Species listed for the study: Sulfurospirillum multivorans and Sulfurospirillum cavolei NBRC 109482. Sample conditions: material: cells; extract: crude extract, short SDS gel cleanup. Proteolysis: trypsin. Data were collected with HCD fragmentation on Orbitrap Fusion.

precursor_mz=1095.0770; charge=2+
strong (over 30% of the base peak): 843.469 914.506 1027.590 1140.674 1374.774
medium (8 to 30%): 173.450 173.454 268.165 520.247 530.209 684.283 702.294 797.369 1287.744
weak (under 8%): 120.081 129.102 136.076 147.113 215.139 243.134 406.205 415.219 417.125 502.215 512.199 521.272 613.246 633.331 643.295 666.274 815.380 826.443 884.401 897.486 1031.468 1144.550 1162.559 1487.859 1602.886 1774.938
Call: ATLEGDDISFLIAPLINSSGR
How sure: 99%
Other candidates: nothing close
PTMs: none
Molecular formula: C96H157N25O33
Intensity explained: 85%
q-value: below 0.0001
Residues whose order the peaks leave open: A1-E4, G5-D6, P14-L15, S18-R21
Peak identities: 120.081 imm. F | 215.139 TL internal | 243.134 LE internal | 268.165 b3-H2O | 406.205 y4 | 415.219 b4 | 417.125 EGDD internal | 520.247 y5 | 633.331 y6 | 684.283 b7-H2O | 702.294 b7 | 797.369 b8-H2O | 815.380 b8 | 826.443 y8-NH3 | 843.469 y8 | 884.401 b9-H2O | 897.486 y9-NH3 | 914.506 y9 | 1027.590 y10 | 1031.468 b10-H2O | 1140.674 y11 | 1144.550 b11-H2O | 1162.559 b11 | 1287.744 y12 | 1374.774 y13 | 1487.859 y14 | 1602.886 y15 | 1774.938 y17